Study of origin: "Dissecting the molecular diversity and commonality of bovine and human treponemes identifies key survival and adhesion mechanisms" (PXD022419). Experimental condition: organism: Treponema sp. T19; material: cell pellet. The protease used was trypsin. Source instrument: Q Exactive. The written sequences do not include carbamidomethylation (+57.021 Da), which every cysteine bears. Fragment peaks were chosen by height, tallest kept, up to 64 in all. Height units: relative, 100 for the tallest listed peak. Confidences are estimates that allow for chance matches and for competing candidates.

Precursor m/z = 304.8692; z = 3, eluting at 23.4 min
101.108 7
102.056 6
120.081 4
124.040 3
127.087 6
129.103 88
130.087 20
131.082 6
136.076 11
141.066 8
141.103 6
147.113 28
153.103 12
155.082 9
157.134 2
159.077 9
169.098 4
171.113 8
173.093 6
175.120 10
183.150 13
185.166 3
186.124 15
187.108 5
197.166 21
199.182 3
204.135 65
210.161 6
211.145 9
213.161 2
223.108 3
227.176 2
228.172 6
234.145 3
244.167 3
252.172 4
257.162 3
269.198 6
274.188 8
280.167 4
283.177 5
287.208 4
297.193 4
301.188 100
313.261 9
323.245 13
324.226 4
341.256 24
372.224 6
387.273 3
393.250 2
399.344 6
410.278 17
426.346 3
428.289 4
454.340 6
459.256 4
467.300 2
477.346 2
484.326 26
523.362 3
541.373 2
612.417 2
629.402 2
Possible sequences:
1) KVIISAPGK 0.99
Modifications: none
Calculated mass: 911.5804 Da
Intensity explained: 70%
Bond coverage: 7 of 8
From protein: Glyceraldehyde-3-phosphate dehydrogenase (HMPREF9195_01187, A0AA87NQA6)
Protein positions: 122-130
Identified fragments: [(101.108, "a1+"), (127.087, "internal-PG-CO"), (129.103, "y1-H2O+"), (130.087, "y1-NH3+"), (131.082, "internal-SA-CO"), (141.066, "internal-SA-H2O"), (141.103, "internal-AP-CO"), (147.113, "y1+"), (155.082, "internal-PG"), (159.077, "internal-SA"), (169.098, "internal-AP"), (185.166, "internal-VI-CO"), (186.124, "y2-H2O+"), (187.108, "y2-NH3+"), (199.182, "internal-II-CO"), (204.135, "y2+"), (210.161, "b2-H2O+"), (211.145, "b2-NH3+"), (213.161, "internal-VI"), (227.176, "internal-II"), (228.172, "b2+"), (283.177, "y3-H2O+"), (301.188, "y3+"), (313.261, "a3+"), (323.245, "b3-H2O+"), (324.226, "b3-NH3+"), (341.256, "b3+"), (372.224, "y4+"), (426.346, "a4+"), (454.340, "b4+"), (459.256, "y5+"), (523.362, "b5-H2O+"), (541.373, "b5+")]